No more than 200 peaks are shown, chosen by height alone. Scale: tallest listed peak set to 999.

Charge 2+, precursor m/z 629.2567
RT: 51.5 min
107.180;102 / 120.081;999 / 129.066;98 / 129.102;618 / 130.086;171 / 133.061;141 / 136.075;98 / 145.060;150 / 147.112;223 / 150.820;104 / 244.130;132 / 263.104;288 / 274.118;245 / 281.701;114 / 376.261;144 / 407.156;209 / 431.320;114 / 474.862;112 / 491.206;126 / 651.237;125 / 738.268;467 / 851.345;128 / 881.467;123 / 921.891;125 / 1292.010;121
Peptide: GSFDISC(cam)DKDN (confidence 0.99)
Modified residues: carbamidomethylation on C7
Chemical formula: C50H76N14O22S
Calculated mass: 1256.4979 Da
Mass error: +0.7 ppm
Bond coverage: 6 of 10
Protein: Cathelicidin antimicrobial peptide (CAMP, P49913)
Protein positions: 119-129
Taxon: Homo sapiens
Precursor neutral mass: 1256.499 Da
Specificity: one end was not made by the enzyme
Annotated peaks:
  120.081 imm(F)
  133.061 y1
  145.060 b2
  244.130 internal DK
  263.104 internal FD
  274.118 b3-H2O
  407.156 b4
  491.206 y4
  651.237 y5
  738.268 y6
  851.345 y7

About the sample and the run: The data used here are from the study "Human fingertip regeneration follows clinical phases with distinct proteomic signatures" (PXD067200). The sample is from Homo sapiens. Conditions of this sample: material: wound fluid; clinical group: fingertip amputation wound; treatment: silicone finger cap. The proteins underwent trypsin digestion. Data were collected on Q Exactive HF.